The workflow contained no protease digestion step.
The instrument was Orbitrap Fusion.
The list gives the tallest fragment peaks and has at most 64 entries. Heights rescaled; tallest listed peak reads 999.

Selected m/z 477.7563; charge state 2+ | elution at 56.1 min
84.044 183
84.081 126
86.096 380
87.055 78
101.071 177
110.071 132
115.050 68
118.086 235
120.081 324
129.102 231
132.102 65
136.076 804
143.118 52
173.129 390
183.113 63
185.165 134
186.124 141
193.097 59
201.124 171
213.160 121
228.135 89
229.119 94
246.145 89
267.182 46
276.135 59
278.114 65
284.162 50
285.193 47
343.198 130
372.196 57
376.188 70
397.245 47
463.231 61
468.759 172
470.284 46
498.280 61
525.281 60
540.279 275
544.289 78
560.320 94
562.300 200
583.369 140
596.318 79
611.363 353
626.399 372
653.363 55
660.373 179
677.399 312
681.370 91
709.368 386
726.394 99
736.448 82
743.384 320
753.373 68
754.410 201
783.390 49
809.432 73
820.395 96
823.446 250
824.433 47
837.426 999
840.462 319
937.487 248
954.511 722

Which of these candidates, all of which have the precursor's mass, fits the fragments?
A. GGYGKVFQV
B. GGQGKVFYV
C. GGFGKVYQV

Option A. Matched b and y ions by option: 10 for A, 4 for B and 6 for C.

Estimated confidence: 99%
Identified fragments: 84.044 = imm. Q-NH3; 84.081 = imm. K-NH3; 87.055 = a2; 101.071 = imm. Q; 115.050 = b2; 118.086 = y1; 120.081 = imm. F; 136.076 = imm. Y; 186.124 = internal GK; 228.135 = y2-H2O; 229.119 = y2-NH3; 246.145 = y2; 276.135 = internal FQ; 278.114 = b3; 285.193 = internal GKV; 376.188 = y3-NH3; 463.231 = b5; 544.289 = b6-H2O; 562.300 = b6; 660.373 = y6-NH3; 677.399 = y6; 681.370 = a7; 709.368 = b7; 809.432 = a8; 820.395 = b8-NH3; 837.426 = b8; 840.462 = y7; 954.511 = parent